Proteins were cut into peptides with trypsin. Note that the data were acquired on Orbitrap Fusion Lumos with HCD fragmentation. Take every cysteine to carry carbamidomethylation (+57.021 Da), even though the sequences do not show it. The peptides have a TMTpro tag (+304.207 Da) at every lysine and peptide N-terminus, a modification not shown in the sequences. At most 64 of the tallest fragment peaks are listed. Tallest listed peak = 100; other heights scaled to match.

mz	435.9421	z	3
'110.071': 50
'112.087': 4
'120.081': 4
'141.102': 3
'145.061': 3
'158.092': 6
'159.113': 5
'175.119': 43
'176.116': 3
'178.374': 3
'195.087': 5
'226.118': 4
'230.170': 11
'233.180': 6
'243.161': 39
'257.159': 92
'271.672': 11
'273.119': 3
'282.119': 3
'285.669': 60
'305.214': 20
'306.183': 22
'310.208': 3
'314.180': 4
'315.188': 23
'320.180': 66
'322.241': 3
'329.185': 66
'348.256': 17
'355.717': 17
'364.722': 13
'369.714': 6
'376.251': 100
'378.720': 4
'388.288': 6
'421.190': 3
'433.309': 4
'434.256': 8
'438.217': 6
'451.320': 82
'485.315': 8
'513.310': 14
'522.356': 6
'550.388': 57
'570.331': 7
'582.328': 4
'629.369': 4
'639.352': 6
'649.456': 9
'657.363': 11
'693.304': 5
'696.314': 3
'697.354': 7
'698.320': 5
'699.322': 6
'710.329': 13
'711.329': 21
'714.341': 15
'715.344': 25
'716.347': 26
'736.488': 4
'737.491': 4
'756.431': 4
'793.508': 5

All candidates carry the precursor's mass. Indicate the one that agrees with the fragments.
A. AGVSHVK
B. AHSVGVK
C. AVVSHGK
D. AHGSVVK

Pick D, AHGSVVK. Compare the matched b and y ions: 5 for A, 8 for B, 2 for C and 14 for D.

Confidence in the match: 0.99
Peaks accounted for:
imm(H) 110.071
internal-GS 145.061
internal-HG 195.087
b2^2 257.159
internal-HGS 282.119
b3^2 285.669
whole tag 305.214
b4-H2O^2 320.180
b4^2 329.185
a1 348.256
b5-H2O^2 369.714
b1 376.251
b5^2 378.720
y1-H2O 433.309
y1 451.320
a2 485.315
b2 513.310
y2 550.388
b3 570.331
a4 629.369
b4-H2O 639.352
y3 649.456
b4 657.363
y4 736.488
b5 756.431
y5 793.508